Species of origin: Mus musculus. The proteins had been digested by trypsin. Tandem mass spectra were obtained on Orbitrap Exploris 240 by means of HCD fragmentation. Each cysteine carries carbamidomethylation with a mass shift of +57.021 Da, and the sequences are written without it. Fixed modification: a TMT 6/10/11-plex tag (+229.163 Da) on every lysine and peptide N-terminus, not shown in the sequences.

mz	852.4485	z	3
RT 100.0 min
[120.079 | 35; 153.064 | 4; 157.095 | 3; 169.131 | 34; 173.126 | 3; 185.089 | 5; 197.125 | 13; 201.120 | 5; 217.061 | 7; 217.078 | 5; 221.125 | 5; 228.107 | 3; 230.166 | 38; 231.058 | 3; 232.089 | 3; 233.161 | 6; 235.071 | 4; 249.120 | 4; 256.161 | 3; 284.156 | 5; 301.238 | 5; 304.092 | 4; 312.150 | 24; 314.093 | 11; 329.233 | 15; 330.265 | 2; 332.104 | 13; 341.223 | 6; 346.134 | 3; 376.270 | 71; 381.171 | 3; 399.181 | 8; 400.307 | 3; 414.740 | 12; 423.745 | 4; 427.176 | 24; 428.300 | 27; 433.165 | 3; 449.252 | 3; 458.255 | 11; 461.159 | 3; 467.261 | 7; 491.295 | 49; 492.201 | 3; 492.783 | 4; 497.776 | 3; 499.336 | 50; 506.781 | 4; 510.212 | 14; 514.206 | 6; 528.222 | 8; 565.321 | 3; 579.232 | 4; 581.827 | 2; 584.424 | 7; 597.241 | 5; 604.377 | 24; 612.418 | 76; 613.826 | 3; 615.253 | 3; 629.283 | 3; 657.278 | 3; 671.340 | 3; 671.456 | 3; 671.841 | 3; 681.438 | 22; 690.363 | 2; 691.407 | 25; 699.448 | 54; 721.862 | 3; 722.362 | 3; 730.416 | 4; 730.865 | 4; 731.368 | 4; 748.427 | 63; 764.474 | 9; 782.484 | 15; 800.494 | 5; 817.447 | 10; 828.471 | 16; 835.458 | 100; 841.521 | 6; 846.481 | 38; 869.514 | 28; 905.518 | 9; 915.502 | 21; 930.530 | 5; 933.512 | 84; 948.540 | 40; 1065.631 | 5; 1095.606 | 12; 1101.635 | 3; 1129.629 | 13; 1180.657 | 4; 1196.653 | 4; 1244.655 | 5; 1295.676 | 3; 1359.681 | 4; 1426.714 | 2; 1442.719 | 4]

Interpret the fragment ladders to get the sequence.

The precursor at m/z 852.4485 with charge 3+ has a neutral mass of 2554.324 Da.

y series, read from the C-terminus, beginning at water plus a proton (19.018):
y1 376.270: +357.252 = K(+229.16)
y2 491.295: +115.025 = D
y3 604.377: +113.082 = L/I
y4 691.407: +87.030 = S
y5 748.427: +57.020 = G
y6 835.458: +87.031 = S
y7 948.540: +113.082 = L/I
y8 1095.606: +147.066 = F
y9 1196.653: +101.047 = T
y11 1426.714: +230.061 = a gap consistent with D + D
MH+ - last y ion: 1128.62 = an unresolved gap

b ladder, read from the N-terminal end, beginning with a proton (1.007):
b1 329.233: +328.226 = V with the terminal +229.16
b2 428.300: +99.067 = V
b3 499.336: +71.036 = A
b4 612.418: +113.082 = L/I
b5 699.448: +87.030 = S
b6 846.481: +147.033 = M(+15.99)
b7 933.512: +87.031 = S
b9 1129.629: +196.117 = tentatively P + V, order unknown
b10 1244.655: +115.026 = D
b11 1359.681: +115.026 = D

These steps get as far as VVALSM[+15.9949]S[gap 196.117]DDTFLSGSLDK, leaving the gaps open. Mass does not tell L from I, so L stands for either.

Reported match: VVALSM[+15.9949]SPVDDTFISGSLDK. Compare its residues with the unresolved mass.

196.117: PV, 196.121 by calculation
The peptide's calculated mass is 2554.361 Da.

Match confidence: near certain
Ions assigned:
376.270,y1
491.295,y2
604.377,y3
691.407,y4
748.427,y5
835.458,y6
948.540,y7
1095.606,y8
1196.653,y9
1426.714,y11
329.233,b1
428.300,b2
499.336,b3
612.418,b4
699.448,b5
846.481,b6
933.512,b7
1129.629,b9
1244.655,b10
1359.681,b11
730.416,y5-H2O
817.447,y6-H2O
930.530,y7-H2O
681.438,b5-H2O
782.484,b6-CH4SO
828.471,b6-H2O
869.514,b7-CH4SO
915.502,b7-H2O
1065.631,b9-CH4SO
1180.657,b10-CH4SO
1295.676,b11-CH4SO
1442.719,b12-H2O
301.238,a1
400.307,a2
584.424,a4
671.456,a5
905.518,a7
1101.635,a9
157.095,int(SP-CO)
169.131,int(PV-CO)
173.126,int(LS-CO)
185.089,int(SP)
197.125,int(PV)
201.120,int(LS)
217.061,int(SM[+15.9949]-H2O)
217.078,int(DT)
221.125,int(TF-CO)
231.058,int(DD)
232.089,int(SGS)
235.071,int(SM[+15.9949])
249.120,int(TF)
284.156,int(SPV)
312.150,int(PVD)
314.093,int(DDT-H2O)
332.104,int(DDT)
399.181,int(SPVD)
427.176,int(PVDD)
528.222,int(PVDDT)
120.079,immonium F
230.166,whole tag